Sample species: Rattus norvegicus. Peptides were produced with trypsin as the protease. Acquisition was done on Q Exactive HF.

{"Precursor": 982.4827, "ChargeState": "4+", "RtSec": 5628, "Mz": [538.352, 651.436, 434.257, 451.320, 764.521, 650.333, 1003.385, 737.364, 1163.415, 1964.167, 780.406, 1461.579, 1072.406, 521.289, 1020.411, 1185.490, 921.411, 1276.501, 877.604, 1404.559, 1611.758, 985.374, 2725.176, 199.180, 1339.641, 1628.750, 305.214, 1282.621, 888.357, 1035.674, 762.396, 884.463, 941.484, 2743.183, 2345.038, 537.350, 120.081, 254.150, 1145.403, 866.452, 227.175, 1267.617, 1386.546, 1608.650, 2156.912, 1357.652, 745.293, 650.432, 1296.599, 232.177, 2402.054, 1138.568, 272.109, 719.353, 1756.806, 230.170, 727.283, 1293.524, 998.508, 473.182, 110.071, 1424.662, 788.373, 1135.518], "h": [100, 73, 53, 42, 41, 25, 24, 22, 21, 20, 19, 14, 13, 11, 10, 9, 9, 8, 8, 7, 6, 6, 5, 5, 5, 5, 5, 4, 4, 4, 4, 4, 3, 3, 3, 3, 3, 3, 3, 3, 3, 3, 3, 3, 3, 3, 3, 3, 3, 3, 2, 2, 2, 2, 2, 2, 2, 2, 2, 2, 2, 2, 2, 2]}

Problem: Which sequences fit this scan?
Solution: [TMTpro]-ESESC[Trioxidation]DC[Carbamidomethyl]LQGFQLTHSLGGGTGSGMGTLLISK[TMTpro] [probable]

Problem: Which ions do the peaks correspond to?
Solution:
y1 451.320
y2 538.352
y3 651.436
y4 764.521
y5 877.604
y7 1035.674
b1 434.257
b2 521.289
b3 650.333
b4 737.364
b5 888.357
b6 1003.385
b7 1163.415
b8 1276.501
b9 1404.559
b10 1461.579
b11 1608.650
b18 2345.038
b19 2402.054
b4-H2O 719.353
b6-H2O 985.374
b7-H2O 1145.403
b9-H2O 1386.546
b16-H2O 2156.912
b24-H2O 2743.183
int LL-CO 199.180
int LL 227.175
imm H 110.071
imm F 120.081
whole tag 305.214

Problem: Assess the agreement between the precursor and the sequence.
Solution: The m/z calculates to 982.4821, so the error is +0.6 ppm.

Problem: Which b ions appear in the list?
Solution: b1, b2, b3, b4, b5, b6, b7, b8, b9, b10, b11, b18 and b19.